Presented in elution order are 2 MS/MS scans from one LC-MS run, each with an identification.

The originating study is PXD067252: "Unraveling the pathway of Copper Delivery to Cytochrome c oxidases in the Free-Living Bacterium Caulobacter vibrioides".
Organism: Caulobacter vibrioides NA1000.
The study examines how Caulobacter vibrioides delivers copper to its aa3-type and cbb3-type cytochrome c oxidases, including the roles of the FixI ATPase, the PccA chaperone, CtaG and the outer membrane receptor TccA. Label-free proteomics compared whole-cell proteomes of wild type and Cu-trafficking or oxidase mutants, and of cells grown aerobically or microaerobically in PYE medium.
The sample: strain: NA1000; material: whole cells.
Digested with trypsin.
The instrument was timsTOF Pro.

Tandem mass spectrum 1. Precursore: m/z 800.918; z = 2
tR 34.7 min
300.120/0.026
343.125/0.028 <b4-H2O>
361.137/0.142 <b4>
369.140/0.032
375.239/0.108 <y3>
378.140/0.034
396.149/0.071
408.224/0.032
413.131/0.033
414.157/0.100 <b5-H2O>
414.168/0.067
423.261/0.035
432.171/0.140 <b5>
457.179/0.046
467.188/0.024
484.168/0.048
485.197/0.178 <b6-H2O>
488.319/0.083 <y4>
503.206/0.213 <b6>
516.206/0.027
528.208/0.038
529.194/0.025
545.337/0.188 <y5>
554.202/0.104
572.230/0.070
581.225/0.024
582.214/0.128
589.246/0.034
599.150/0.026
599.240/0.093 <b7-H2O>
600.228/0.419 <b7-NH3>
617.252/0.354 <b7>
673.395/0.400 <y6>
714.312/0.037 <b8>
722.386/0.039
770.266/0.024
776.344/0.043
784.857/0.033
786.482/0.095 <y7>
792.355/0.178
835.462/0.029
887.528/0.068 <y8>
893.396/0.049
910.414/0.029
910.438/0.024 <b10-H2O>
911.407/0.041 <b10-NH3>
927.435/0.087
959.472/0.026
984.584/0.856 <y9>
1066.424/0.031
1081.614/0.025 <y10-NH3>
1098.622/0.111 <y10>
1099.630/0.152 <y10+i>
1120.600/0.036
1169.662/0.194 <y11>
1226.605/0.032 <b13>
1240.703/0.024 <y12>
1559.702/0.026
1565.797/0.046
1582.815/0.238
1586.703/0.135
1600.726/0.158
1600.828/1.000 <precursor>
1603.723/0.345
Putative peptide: TGSDAANPTIQGLSLR
Confidence: 99%
Chemical formula: C66H113N21O25 | Precursor neutral mass: 1599.821 Da

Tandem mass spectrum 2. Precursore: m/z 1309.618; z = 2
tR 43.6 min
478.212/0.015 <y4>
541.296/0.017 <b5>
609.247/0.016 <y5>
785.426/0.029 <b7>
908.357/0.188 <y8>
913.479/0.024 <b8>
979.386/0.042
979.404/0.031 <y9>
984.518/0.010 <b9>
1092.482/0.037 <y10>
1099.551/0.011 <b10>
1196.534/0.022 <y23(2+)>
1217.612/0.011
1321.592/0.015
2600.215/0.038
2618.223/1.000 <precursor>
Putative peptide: LIEQGLMQADAGADILAPSDMMDGR
Confidence: 90%
Chemical formula: C108H180N30O39S3 | Precursor neutral mass: 2617.221 Da